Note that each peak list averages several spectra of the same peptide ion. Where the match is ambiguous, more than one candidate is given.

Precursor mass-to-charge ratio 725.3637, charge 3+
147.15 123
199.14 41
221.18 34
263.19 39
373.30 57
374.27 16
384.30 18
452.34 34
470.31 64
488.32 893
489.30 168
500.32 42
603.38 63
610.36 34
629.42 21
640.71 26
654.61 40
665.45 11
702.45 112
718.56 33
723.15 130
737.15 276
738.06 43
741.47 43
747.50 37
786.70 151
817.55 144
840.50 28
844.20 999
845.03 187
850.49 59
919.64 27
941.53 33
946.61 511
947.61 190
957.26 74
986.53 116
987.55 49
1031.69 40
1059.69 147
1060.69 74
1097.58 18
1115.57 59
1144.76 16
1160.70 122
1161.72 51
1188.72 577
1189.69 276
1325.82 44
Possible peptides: {"VREFTLAEIEHFVDPEDK": 0.99}
Modifications: none
Theoretical neutral mass: 2173.0691 Da
Explained intensity: 85%
Assigned peaks:
m/z 147.15: y1
m/z 488.32: y4
m/z 603.38: y5
m/z 702.45: y6
m/z 986.53: y8
m/z 1115.57: y9
m/z 640.71: y16(3+)
m/z 817.55: b7
m/z 946.61: b8
m/z 1059.69: b9
m/z 1188.72: b10
m/z 1325.82: b11
m/z 737.15: b12(2+)
m/z 786.70: b13(2+)
m/z 844.20: b14(2+)
m/z 957.26: b16(2+)
m/z 373.30: y3-18
m/z 470.31: y4-18
m/z 1097.58: y9-18
m/z 654.61: b11-18(2+)
m/z 718.56: a6
m/z 1160.70: a10
m/z 489.30: y4 iso1
m/z 947.61: b8 iso1
m/z 987.55: y8 iso1
m/z 1060.69: b9 iso1
m/z 1189.69: b10 iso1

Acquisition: This one is from Zea mays. Which fragmentation method? HCD. Fragment masses are of low resolution, good to about 0.5 m/z.